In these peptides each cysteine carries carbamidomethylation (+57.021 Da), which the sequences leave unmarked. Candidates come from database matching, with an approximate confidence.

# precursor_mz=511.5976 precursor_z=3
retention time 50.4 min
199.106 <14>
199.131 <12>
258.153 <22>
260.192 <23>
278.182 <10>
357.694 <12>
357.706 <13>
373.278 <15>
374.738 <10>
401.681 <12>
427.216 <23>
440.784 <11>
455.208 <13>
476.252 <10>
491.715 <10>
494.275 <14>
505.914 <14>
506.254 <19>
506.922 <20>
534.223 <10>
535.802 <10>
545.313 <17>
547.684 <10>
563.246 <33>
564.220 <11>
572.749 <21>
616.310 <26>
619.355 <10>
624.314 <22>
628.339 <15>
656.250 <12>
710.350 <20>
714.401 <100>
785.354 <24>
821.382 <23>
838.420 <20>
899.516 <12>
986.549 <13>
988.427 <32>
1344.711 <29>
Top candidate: WVCTSGKPEDLLK 90%
Mods: only the fixed ones | Molecular formula: C68H109N17O21S | Calculated mass: 1531.7705 Da | Precursor error: +0.3 ppm | Intensity explained: 29% | Bond coverage: 5 of 12 | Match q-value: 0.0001 | Source protein: Urocanate hydratase (hutU, A5FIN3) | Protein positions: 442-454 | Taxon: Flavobacterium johnsoniae | Observed mass: 1531.771 Da | Order not shown by the fragments: W1-V2, C3-T4, G6-K7, P8-D10, L11-K13
Assigned peaks: 714.401 [y6], 624.314 [y11²⁺], 373.278 [y3], 505.914 [precursor-NH3³⁺], 986.549 [y9], 357.706 [y6²⁺], 455.208 [PEDL internal], 899.516 [y8], 401.681 [b7-NH3²⁺]

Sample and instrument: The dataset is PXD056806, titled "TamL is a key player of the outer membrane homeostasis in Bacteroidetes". The analysed material came from Flavobacterium johnsoniae. Conditions of this sample: medium: CYE medium. Protease: trypsin. Instrument = timsTOF Pro.